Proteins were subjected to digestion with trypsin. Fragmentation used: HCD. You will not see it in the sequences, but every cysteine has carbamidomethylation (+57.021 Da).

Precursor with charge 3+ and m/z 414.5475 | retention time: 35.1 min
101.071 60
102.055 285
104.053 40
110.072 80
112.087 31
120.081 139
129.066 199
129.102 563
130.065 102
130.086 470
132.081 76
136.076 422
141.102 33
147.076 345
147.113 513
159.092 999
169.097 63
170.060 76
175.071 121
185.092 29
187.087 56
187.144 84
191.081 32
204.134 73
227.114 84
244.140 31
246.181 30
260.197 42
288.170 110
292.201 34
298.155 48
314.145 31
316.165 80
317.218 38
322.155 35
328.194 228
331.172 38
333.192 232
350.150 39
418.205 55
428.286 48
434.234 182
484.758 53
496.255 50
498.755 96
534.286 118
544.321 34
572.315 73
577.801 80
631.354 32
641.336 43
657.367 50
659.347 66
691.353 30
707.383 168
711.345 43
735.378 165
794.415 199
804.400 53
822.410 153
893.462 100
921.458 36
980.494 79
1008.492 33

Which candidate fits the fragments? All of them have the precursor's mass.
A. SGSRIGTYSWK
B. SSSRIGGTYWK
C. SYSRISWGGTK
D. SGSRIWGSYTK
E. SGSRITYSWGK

The peptide is SSSRIGGTYWK (B).

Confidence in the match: 99%
Fragment matches: {"112.087": "Imm-R-17", "129.102": "y1-18", "130.086": "y1-17", "136.076": "Imm-Y", "147.076": "a2", "147.113": "y1", "159.092": "Imm-W", "175.071": "b2", "244.140": "internal SR", "316.165": "y2-17", "322.155": "internal YW-28", "331.172": "internal SSR", "333.192": "y2", "350.150": "internal YW", "418.205": "b4", "496.255": "y3", "534.286": "y9^2", "577.801": "y10^2", "711.345": "y6"}